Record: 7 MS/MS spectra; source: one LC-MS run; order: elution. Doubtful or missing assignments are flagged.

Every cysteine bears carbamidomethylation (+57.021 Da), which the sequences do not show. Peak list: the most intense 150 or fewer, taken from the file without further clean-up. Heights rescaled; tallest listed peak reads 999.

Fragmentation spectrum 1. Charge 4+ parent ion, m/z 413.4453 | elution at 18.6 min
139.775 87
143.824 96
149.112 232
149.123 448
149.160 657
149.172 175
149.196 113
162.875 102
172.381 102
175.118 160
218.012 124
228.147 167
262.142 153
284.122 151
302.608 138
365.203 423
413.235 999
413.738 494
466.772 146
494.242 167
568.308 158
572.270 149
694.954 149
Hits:
  ARHEPVNHSDM[+15.9949]VDK, 0.90
Share of listed intensity explained: 19%
Bond coverage: 5 of 13
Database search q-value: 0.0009
Source protein: Unconventional myosin-VIIa (MYO7A, Q13402)
Annotation:
- 262.142: y2
- 228.147: b2
- 365.203: b3
- 494.242: b4
- 572.270: b10²⁺

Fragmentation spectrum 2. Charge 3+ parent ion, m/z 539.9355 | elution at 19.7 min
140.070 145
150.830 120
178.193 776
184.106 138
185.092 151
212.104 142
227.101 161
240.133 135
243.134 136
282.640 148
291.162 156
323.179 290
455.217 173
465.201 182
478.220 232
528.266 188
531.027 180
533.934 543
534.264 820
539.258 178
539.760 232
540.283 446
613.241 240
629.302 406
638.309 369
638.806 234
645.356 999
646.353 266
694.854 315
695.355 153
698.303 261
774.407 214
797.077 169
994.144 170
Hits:
  QTIEEDKEPEKSGK, 0.90
Share of listed intensity explained: 59%
Bond coverage: 5 of 13
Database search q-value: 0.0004
Source protein: Protein PALS1 (PALS1, Q8N3R9)
Annotation:
- 291.162: y3
- 645.356: y6
- 323.179: y6²⁺
- 774.407: y7
- 638.309: y11²⁺
- 694.854: y12²⁺
- 629.302: y11-H2O²⁺
- 212.104: b2-H2O
- 455.217: b4-NH3
- 698.303: b6-H2O
- 478.220: b8-H2O²⁺
- 533.934: precursor-H2O³⁺
- 534.264: precursor-NH3³⁺
- 227.101: internal EP
- 243.134: internal IE
- 638.806: y11²⁺ isotope
- 695.355: y12²⁺ isotope

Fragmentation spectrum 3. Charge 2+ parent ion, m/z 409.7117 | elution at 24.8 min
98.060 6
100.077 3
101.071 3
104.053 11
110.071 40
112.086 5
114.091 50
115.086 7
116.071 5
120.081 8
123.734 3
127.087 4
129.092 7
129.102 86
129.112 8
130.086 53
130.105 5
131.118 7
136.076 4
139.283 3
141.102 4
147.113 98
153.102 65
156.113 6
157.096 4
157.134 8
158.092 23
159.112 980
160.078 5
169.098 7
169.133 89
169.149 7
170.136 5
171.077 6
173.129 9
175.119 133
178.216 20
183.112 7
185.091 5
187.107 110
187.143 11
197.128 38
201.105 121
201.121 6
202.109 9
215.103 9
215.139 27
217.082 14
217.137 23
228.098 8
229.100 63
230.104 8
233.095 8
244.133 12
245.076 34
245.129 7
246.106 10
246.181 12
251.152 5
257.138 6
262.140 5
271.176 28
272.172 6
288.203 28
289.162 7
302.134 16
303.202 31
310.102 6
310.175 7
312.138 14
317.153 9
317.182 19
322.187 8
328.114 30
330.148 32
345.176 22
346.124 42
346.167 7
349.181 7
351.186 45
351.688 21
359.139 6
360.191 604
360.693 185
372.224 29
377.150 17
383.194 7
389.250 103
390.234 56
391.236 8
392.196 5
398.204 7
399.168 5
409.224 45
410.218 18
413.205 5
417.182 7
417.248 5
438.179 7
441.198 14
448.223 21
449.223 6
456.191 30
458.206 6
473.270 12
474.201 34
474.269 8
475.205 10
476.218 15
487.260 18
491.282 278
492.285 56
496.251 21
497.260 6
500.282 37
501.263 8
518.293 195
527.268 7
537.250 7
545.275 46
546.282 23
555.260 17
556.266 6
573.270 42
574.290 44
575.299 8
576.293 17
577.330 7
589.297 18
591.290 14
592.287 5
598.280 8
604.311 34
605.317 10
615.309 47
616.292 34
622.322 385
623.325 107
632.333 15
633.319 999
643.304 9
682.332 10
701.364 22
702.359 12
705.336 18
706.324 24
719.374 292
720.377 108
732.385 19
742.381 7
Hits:
  LMSPTGGR, 0.90
Share of listed intensity explained: 4%
Bond coverage: 5 of 7
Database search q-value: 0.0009
Annotation:
- 175.119: y1
- 289.162: y3
- 487.260: y5
- 244.133: y5²⁺
- 574.290: y6
- 705.336: y7
- 245.129: b2
- 158.092: y1-NH3
- 217.137: a2
- 104.053: imm M
- 112.086: imm R-NH3
- 129.112: imm R

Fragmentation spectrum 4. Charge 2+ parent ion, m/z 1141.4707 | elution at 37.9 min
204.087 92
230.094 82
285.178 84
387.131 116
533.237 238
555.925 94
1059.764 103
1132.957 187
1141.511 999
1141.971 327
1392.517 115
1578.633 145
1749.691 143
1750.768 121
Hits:
  CPEGFLGEYCQHRDPCEK, 0.60
Annotation:
- 533.237: y4
- 1578.633: y12
- 387.131: b3
- 1749.691: b14
- 230.094: a2
- 1132.957: precursor-NH3²⁺

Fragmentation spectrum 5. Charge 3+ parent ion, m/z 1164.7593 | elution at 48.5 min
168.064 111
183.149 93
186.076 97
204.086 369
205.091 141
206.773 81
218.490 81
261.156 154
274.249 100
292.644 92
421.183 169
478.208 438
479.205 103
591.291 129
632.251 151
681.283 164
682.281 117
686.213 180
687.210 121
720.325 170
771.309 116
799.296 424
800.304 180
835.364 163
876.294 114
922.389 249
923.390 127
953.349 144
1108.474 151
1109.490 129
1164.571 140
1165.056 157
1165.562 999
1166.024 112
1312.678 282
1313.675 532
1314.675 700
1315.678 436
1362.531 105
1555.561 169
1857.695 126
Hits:
  CGNGHCIPHDNVCDDADDCGDWSDELGCNK, 0.90
Share of listed intensity explained: 36%
Bond coverage: 12 of 29
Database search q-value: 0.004
Source protein: Low-density lipoprotein receptor-related protein 2 (LRP2, P98164)
Annotation:
- 261.156: y2
- 421.183: y3
- 478.208: y4
- 591.291: y5
- 720.325: y6
- 835.364: y7
- 922.389: y8
- 1108.474: y9
- 1555.561: y13
- 686.213: b6
- 799.296: b7
- 681.283: b12²⁺
- 632.251: y11-NH3²⁺
- 687.210: b6 isotope
- 800.304: b7 isotope
- 923.390: y8 isotope

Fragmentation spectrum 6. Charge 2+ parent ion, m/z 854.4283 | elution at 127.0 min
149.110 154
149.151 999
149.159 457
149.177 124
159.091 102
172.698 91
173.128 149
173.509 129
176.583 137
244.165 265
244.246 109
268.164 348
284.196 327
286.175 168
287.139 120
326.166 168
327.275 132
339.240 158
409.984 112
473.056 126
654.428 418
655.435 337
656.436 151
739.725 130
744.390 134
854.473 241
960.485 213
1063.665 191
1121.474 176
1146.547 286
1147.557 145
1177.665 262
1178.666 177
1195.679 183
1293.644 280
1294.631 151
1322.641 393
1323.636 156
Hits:
  LGLMFWTDWGKEPK, 0.90
Share of listed intensity explained: 21%
Bond coverage: 6 of 13
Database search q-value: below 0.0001
Source protein: Low-density lipoprotein receptor-related protein 2 (LRP2, P98164)
Annotation:
- 244.165: y2
- 744.390: y6
- 960.485: y8
- 1146.547: y9
- 1293.644: y10
- 284.196: b3
- 159.091: imm W
- 1147.557: y9 isotope

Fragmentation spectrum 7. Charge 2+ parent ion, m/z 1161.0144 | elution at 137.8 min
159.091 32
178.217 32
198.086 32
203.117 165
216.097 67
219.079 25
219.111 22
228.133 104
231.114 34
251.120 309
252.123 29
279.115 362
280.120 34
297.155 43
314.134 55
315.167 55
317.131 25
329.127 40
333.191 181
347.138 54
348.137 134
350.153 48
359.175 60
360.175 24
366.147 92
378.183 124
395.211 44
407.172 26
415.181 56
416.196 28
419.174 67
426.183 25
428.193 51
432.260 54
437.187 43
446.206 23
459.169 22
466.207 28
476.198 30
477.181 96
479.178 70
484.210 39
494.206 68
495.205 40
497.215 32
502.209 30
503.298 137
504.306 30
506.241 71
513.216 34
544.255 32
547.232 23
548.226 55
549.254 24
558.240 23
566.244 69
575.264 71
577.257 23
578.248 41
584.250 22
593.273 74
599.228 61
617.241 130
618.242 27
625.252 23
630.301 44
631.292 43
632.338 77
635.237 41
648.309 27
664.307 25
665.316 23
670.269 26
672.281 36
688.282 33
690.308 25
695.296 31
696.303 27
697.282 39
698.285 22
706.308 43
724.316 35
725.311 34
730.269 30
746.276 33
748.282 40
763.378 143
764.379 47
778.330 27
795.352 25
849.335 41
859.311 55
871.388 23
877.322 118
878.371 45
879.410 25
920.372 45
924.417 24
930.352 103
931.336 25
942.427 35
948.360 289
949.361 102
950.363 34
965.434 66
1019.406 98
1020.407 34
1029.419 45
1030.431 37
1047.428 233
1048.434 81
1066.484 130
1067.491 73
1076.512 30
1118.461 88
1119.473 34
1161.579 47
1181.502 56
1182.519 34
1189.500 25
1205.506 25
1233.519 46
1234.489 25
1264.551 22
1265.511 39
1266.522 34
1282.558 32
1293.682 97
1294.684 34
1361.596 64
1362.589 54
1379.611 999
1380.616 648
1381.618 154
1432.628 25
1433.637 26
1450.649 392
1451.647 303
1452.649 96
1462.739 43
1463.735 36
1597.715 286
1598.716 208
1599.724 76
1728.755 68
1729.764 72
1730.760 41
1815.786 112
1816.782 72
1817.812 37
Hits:
  FMVQSMFAPTDTSDMEAVWK, 0.99
Share of listed intensity explained: 65%
Bond coverage: 16 of 19
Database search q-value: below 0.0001
Source protein: Vesicle-associated membrane protein-associated protein B/C (VAPB, O95292)
Annotation:
- 333.191: y2
- 432.260: y3
- 503.298: y4
- 632.338: y5
- 763.378: y6
- 965.434: y8
- 1066.484: y9
- 1181.502: y10
- 1282.558: y11
- 1379.611: y12
- 690.308: y12²⁺
- 1450.649: y13
- 1597.715: y14
- 1728.755: y15
- 1815.786: y16
- 279.115: b2
- 378.183: b3
- 506.241: b4
- 593.273: b5
- 724.316: b6
- 871.388: b7
- 942.427: b8
- 1264.551: y11-H2O
- 1361.596: y12-H2O
- 1432.628: y13-H2O
- 575.264: b5-H2O
- 706.308: b6-H2O
- 251.120: a2
- 198.086: internal QS-H2O
- 216.097: internal QS
- 219.079: internal SM
- 219.111: internal FA
- 228.133: internal VQ
- 231.114: internal MV
- 297.155: internal VQS-H2O
- 314.134: internal PTD
- 315.167: internal VQS
- 329.127: internal QSM-H2O
- 347.138: internal QSM
- 348.137: internal SMF-H2O
- 350.153: internal MFA
- 359.175: internal MVQ
- 366.147: internal SMF
- 415.181: internal PTDT
- 437.187: internal SMFA
- 446.206: internal MVQS
- 494.206: internal QSMF
- 502.209: internal PTDTS
- 617.241: internal PTDTSD
- 159.091: imm W
- 252.123: a2 isotope
- 280.120: b2 isotope
- 360.175: internal MVQ isotope
- 495.205: internal QSMF isotope
- 504.306: y4 isotope
- 618.242: internal PTDTSD isotope
- 764.379: y6 isotope
- 1067.491: y9 isotope
- 1362.589: y12-H2O isotope
- 1380.616: y12 isotope
- 1381.618: y12 2nd isotope
- 1433.637: y13-H2O isotope
- 1451.647: y13 isotope
- 1452.649: y13 2nd isotope
- 1598.716: y14 isotope
- 1599.724: y14 2nd isotope
- 1729.764: y15 isotope
- 1730.760: y15 2nd isotope
- 1816.782: y16 isotope

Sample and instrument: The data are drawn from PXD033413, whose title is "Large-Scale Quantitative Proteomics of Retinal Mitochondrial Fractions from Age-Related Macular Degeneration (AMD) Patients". In terms of species, the sample is from Homo sapiens. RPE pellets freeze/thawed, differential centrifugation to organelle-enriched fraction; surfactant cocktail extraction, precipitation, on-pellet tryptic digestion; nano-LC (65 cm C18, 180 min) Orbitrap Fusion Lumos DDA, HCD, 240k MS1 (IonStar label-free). Conditions of this sample: material: retinal pigment epithelium, organelle-enriched fraction; clinical group: early AMD (Minnesota Grading System stage 2). The digesting enzyme was trypsin. For these measurements the instrument was Orbitrap Fusion Lumos.